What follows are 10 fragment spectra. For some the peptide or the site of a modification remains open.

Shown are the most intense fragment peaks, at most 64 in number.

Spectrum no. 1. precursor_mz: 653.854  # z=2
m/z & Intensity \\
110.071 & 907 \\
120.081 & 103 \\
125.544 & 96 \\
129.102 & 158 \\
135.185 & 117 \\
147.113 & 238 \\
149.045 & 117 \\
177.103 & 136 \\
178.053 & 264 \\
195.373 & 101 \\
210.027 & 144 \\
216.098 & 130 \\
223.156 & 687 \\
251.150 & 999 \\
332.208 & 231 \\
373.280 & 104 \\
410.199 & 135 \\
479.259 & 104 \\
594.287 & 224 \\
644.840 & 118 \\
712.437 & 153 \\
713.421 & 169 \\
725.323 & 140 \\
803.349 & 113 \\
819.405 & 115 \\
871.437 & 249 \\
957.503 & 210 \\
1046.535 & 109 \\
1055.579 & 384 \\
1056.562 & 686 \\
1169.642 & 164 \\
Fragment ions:
147.11  y1
373.28  y3
713.42  y6
957.50  y8
1056.56  y9
1169.64  y10
251.15  b2
594.29  b5
819.41  b7
410.20  b7(2+)
129.10  y1-18
332.21  b3-18
223.16  a2
644.84  precursor-18(2+)
110.07  immonium H
Best candidate: HLVDEPQN(deam)LIK, probable

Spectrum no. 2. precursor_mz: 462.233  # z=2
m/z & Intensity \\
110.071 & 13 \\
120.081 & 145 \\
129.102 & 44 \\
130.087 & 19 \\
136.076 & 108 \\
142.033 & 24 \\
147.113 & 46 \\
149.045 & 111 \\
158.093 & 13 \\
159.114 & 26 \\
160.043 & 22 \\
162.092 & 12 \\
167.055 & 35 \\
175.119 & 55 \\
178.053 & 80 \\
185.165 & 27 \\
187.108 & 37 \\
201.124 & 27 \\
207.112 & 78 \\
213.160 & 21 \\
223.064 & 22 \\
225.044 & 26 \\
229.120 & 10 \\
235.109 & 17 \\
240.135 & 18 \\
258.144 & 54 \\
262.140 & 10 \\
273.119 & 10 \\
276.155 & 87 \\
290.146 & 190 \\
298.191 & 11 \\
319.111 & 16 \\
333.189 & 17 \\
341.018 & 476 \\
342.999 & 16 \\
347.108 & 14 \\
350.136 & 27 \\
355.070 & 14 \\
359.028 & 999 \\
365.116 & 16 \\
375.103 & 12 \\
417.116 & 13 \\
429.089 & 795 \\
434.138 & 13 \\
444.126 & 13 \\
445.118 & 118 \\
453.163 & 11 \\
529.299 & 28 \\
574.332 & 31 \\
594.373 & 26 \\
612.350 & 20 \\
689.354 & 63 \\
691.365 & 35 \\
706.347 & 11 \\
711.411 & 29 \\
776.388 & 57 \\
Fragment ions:
175.12  y1
333.19  y3
574.33  y5
689.35  y6
776.39  y7
235.11  b2
350.14  b3
158.09  y1-17
207.11  a2
120.08  immonium F
Best candidate: FSDIQTGR, likely

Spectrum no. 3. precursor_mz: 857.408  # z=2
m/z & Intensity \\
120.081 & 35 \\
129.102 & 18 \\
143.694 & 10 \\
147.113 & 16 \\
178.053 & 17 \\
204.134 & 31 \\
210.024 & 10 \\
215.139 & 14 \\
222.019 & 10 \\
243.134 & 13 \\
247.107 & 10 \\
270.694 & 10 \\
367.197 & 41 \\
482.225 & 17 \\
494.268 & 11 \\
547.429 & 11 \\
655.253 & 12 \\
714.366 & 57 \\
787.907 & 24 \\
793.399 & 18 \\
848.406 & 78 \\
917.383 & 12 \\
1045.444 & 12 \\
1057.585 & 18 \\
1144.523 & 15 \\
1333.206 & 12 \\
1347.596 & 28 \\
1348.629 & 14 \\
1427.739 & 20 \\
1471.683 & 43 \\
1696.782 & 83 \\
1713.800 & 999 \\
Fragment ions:
147.11  y1
204.13  y2
367.20  y3
482.23  y4
917.38  y8
1045.44  y9
1144.52  y10
1471.68  y13
243.13  b2
1347.60  b12
129.10  y1-18
215.14  a2
848.41  precursor-18(2+)
1713.80  precursor
Best candidate: ELAQQVQQVADDYGK and a sodium ion in place of a proton (+21.982 Da), position not fixed by the fragments, probable

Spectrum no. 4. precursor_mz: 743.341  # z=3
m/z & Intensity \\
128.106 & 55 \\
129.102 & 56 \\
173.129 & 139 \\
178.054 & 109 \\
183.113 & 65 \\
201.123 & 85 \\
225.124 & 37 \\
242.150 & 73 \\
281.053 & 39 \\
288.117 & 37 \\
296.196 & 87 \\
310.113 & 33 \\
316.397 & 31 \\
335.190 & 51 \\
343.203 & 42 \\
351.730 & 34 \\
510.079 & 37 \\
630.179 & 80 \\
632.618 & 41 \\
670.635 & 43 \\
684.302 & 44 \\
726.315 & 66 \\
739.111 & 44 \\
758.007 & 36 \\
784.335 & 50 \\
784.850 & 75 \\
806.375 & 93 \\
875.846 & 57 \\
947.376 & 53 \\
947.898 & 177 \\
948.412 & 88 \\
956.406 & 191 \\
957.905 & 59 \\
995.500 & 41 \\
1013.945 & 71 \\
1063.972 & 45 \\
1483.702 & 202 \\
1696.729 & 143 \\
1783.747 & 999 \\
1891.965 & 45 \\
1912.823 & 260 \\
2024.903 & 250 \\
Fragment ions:
335.19  y3
806.38  y7
684.30  y12(2+)
784.34  y14(2+)
1696.73  y15
1783.75  y16
956.41  y17(2+)
2024.90  y18
201.12  b2
129.10  y1-18
947.90  y17-17(2+)
183.11  b2-18
296.20  b3-18
173.13  a2
242.15  int. LQ
288.12  int. SEA
Best candidate: VTLQSEAESC(cam)EGKPDC(cam)VTSK isolated at M+3, probable

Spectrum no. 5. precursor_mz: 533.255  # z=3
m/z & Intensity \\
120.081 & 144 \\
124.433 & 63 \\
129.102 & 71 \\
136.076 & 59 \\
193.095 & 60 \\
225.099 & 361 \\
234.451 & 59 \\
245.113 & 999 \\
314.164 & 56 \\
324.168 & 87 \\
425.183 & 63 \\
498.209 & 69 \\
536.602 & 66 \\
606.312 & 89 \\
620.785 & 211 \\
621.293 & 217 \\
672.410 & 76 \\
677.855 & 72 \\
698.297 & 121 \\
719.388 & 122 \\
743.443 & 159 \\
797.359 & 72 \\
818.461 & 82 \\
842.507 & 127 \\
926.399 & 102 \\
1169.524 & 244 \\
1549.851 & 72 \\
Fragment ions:
245.11  y2
225.10  b2
498.21  b4
698.30  b6
797.36  b7
926.40  b8
1169.52  b10
620.79  b11(2+)
621.29  b11(2+) iso1
Best candidate: SHC(cam)IAEVEKDAIPE, confident

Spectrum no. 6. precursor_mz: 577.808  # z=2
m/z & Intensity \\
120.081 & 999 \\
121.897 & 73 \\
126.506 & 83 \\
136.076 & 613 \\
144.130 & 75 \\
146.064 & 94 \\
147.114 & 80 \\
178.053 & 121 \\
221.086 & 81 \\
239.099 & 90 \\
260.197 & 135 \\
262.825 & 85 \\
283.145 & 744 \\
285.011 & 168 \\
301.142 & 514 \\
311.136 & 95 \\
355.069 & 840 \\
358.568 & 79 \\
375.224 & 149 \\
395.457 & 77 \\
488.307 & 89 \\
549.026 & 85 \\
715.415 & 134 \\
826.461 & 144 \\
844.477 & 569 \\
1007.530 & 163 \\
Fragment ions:
147.11  y1
260.20  y2
375.22  y3
488.31  y4
844.48  y7
1007.53  y8
311.14  b2
826.46  y7-18
283.15  a2
120.08  immonium F
136.08  immonium Y
Best candidate: FYENLIDLK, confident

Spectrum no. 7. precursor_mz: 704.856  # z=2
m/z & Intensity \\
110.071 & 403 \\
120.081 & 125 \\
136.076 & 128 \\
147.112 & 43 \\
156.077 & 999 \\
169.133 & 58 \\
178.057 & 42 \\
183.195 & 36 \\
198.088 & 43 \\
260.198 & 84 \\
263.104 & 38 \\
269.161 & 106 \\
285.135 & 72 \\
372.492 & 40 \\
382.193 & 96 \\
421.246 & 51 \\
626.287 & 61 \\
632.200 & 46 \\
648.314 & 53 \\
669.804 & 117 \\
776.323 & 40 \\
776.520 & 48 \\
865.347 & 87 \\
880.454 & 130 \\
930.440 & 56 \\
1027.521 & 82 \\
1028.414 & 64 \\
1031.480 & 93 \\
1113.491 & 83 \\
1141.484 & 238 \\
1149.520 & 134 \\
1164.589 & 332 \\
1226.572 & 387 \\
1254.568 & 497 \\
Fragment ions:
147.11  y1
260.20  y2
880.45  y7
1027.52  y8
1164.59  y9
648.31  y10(2+)
382.19  b3
1149.52  b9
110.07  immonium H
120.08  immonium F
Best candidate: IMHFPTWVDLK + a sodium ion in place of a proton (+21.982 Da) (site open), probable

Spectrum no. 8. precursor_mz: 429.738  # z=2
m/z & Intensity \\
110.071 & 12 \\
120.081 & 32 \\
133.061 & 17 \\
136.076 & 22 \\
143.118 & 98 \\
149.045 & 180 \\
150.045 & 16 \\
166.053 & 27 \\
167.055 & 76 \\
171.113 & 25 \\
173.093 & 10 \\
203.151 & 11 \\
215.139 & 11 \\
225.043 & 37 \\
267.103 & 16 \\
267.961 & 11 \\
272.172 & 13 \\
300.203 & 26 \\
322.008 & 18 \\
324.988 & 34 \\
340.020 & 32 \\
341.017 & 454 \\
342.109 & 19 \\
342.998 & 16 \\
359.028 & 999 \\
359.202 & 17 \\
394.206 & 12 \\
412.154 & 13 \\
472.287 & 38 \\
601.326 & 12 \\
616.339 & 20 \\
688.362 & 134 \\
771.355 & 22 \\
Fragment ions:
272.17  y2
359.20  y3
472.29  y4
601.33  y5
688.36  y6
171.11  b2
143.12  a2
Best candidate: AVSELSPR, probable

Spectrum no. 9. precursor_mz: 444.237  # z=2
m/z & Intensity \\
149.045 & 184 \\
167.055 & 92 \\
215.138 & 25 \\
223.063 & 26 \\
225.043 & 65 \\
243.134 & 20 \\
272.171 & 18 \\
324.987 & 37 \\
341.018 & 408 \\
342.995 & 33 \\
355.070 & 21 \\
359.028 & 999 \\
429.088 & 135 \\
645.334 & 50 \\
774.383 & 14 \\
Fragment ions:
272.17  y2
645.33  y5
774.38  y6
243.13  b2
215.14  a2
Best candidate: LEMIEPR, likely

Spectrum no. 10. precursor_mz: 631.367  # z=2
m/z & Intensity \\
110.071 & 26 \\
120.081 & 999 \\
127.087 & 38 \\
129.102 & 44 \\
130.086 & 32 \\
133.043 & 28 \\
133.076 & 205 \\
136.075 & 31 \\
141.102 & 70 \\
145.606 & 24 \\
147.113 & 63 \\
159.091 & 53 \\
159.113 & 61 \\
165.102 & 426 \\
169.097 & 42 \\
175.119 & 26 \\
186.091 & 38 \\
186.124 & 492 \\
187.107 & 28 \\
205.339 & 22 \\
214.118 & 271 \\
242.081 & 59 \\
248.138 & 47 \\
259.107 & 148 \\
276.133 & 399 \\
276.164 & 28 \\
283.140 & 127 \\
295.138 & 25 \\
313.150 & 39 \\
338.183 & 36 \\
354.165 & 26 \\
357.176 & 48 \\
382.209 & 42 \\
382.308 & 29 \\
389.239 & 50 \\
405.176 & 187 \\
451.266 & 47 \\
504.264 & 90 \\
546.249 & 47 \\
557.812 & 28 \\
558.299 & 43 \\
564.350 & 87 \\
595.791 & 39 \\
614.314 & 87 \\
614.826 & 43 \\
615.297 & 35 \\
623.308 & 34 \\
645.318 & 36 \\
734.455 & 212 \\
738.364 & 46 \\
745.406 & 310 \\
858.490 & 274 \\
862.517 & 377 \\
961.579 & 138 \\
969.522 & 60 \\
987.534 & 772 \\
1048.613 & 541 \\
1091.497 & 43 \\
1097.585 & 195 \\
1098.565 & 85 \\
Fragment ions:
175.12  y1
338.18  y2
451.27  y3
564.35  y4
734.46  y6
862.52  y7
961.58  y8
1048.61  y9
214.12  b2
283.14  b3-18
382.21  b4-18
186.12  a2
136.08  immonium Y
Best candidate: NVSVQGIIIYR, confident

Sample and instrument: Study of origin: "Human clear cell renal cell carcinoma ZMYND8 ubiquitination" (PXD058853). The biological material was derived from Homo sapiens. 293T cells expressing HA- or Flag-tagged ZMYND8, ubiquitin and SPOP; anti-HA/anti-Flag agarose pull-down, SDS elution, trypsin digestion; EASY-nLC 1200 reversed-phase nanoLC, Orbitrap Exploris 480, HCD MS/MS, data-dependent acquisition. Protease: trypsin. The peak lists were processed by MaxQuant, which moves fragments of known charge to their 1+ m/z.